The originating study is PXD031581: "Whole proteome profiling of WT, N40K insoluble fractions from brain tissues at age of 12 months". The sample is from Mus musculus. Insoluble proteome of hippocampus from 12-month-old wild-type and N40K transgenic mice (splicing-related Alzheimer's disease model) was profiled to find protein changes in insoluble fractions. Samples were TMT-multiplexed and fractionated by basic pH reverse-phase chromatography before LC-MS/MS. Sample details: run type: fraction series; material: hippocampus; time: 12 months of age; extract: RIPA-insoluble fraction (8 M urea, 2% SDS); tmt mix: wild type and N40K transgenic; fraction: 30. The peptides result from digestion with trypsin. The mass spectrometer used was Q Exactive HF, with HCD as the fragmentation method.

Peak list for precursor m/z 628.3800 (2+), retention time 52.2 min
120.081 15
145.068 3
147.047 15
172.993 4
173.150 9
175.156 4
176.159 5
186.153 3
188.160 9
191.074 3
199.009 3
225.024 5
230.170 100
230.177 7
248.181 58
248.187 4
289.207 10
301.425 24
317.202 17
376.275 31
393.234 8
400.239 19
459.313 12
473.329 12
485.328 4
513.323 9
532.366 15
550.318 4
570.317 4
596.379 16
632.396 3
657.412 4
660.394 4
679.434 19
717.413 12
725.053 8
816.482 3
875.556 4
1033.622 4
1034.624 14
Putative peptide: (tmt)-SM(ox)IFGVK(tmt)
Confidence: 0.98
Competing matches: none
Calculated monoisotopic mass: 1254.7412 Da | Precursor mass error: +3.4 ppm | Intensity explained: 54% | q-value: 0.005 | Observed mass: 1254.745 Da | Order not fixed by the main ion series: M2-I3, G5-V6
Peak labels:
120.081	immonium F
230.170	tag ion
289.207	a1
317.202	b1
376.275	y1
400.239	b2-CH4SO
513.323	b3-CH4SO
532.366	y3
596.379	parent-CH4SO++
660.394	b4-CH4SO
679.434	y4
717.413	b5-CH4SO
816.482	b6-CH4SO
875.556	y6-CH4SO